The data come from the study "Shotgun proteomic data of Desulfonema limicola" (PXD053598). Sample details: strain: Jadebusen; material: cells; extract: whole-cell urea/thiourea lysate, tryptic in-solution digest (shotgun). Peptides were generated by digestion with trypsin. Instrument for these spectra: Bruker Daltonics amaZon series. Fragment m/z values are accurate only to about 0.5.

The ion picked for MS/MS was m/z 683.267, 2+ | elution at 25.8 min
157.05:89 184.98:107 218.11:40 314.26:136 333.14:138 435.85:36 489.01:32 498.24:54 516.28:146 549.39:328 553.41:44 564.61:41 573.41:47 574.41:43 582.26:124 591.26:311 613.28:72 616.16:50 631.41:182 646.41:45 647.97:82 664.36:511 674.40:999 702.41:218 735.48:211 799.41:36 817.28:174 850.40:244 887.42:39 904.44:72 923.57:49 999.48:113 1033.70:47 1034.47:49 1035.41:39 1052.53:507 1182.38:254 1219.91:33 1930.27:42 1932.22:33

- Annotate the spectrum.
    157.05 a2+
  184.98 b2+
  218.11 y2+
  314.26 b3+
  333.14 y3+
  498.24 b5-H2O+
  516.28 b5+
  549.39 y5+
  582.26 y11-H2O++
  591.26 y11++
  613.28 b6-H2O+
  631.41 b6+
  646.41 y6-H2O+
  647.97 y12++
  664.36 y6+
  674.40 parent-H2O++
  702.41 b7+
  735.48 y7+
  799.41 b8-H2O+
  817.28 b8+
  850.40 y8+
  887.42 b9-NH3+
  904.44 b9+
  1033.70 b10+
  1034.47 y10-H2O+
  1052.53 y10+

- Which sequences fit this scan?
  ALESDDADSEDAK
Probability correct: 99%
Other candidates: nothing close

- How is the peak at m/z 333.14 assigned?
  That's y3+ at m/z 333.14, in other words the last 3 residues (DAK), charge 1+.

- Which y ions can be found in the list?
  y2, y3, y5, y6, y7, y8, y10, y11 and y12.